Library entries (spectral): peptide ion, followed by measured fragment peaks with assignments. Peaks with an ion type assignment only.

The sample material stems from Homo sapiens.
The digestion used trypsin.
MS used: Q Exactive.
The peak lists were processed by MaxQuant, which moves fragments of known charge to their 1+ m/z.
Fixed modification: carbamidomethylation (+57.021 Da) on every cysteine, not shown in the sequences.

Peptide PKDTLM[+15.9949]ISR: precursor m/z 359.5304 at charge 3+
1076.573,12 prec
979.516,20 y(8)
915.529,100 y(8)-CH4SO
787.426,23 y(7)-CH4SO
638.349,24 b(6)-CH4SO
571.352,8 y(5)-CH4SO
555.313,10 b(5)
527.318,27 a(5)
522.269,45 y(4)
375.234,81 y(3)
262.151,16 y(2)
226.154,7 b(2)
175.118,54 y(1)
P(correct): 99%

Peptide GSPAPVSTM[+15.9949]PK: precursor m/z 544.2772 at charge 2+
846.436,13 y(8)
775.399,100 y(7)
711.405,12 y(7)-CH4SO
678.347,3 y(6)
579.278,16 y(5)
492.247,4 y(4)
472.251,8 y(9)^2
242.113,6 b(3)
224.103,10 b(3)-H2O
197.128,5 PV internal
169.133,7 PV-CO internal
169.096,28 PA internal
147.112,7 y(1)
145.060,6 b(2)
141.102,18 PA-CO internal
130.086,3 y(1)-NH3
129.102,14 y(1)-H2O
117.065,5 a(2)
P(correct): 90%
Runners-up: GSPAPVSTMP[+15.9949]K (prob. 5%)